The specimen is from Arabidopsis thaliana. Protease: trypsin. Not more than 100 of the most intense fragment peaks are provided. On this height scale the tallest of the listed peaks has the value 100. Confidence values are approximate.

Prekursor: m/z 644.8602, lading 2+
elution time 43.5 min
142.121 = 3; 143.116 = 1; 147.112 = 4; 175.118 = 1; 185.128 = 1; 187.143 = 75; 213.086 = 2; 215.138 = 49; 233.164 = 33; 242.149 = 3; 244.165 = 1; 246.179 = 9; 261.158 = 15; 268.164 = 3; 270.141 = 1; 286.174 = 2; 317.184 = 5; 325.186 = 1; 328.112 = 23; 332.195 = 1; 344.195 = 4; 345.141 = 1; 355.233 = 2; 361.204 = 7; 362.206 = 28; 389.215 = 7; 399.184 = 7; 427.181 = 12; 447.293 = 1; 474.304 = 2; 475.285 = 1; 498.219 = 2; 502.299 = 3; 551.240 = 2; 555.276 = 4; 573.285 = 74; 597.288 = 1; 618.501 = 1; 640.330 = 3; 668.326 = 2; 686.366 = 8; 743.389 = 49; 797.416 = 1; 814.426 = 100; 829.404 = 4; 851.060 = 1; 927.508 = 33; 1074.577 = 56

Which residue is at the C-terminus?
Lysine, i.e. K.

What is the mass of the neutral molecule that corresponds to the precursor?
Computed: 1287.706 Da. Method: (m/z − 1.00728) × 2.

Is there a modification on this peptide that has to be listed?
No, nothing to report.

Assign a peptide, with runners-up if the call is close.
TIFIAGLPDDVK (confident)

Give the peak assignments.
- 147.112: y1 +K
- 246.179: y2 +V
- 361.204: y3 +D
- 573.285: y5 +PD
- 686.366: y6 +L
- 743.389: y7 +G
- 814.426: y8 +A
- 927.508: y9 +I
- 1074.577: y10 +F
- 215.138: b2 +TI
- 362.206: b3 +F
- 475.285: b4 +I
- 555.276: y5-H2O
- 344.195: b3-H2O
- 187.143: a2
- 447.293: a4
- 185.128: int. IA
- 213.086: int. PD
- 233.164: int. IF-CO
- 242.149: int. IAG
- 261.158: int. IF
- 268.164: int. GLP
- 328.112: int. PDD
- 332.195: int. FIA
- 355.233: int. IAGL
- 389.215: int. FIAG
- 427.181: int. PDDV

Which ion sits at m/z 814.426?
m/z 814.426 corresponds to y8, i.e. the last 8 residues (AGLPDDVK), charge 1+.

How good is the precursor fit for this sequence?
Theoretical m/z 644.8610; mass error -1.2 ppm.